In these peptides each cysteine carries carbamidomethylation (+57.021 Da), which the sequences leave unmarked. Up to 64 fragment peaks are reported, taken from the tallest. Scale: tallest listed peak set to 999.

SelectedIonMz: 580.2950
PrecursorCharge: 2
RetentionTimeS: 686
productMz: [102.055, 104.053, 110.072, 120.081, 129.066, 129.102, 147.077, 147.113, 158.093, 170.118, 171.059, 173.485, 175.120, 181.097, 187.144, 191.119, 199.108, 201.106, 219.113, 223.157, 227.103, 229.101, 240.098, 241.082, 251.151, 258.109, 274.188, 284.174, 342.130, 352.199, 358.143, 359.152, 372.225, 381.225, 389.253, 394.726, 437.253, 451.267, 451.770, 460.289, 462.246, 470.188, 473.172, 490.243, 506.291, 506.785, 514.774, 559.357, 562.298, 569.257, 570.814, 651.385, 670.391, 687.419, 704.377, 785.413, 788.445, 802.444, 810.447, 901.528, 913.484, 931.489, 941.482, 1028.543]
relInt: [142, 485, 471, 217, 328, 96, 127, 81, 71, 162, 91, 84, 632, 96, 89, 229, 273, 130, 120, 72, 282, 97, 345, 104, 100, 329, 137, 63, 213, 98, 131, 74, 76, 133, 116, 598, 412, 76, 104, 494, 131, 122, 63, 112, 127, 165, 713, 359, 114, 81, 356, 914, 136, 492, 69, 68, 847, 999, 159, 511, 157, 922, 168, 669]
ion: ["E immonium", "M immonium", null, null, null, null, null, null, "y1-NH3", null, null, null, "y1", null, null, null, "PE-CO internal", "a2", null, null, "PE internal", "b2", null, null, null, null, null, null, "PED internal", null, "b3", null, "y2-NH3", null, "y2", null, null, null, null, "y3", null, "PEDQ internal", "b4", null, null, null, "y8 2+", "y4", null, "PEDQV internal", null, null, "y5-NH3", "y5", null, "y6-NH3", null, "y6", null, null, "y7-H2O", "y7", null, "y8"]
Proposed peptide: MPEDQVAK(hib)R
How sure: very likely, 90%
PTMs: hydroxyisobutyrylation on K8 | Chemical formula: C48H82N14O17S | Precursor error: +4.4 ppm | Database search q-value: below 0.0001 | Protein: Neurofascin (Nfasc, Q810U3) | Species: Mus musculus | Residues whose order the peaks leave open: none

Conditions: Sample from Mus musculus. Protease: trypsin. MS/MS on Q Exactive Plus, fragmentation by HCD.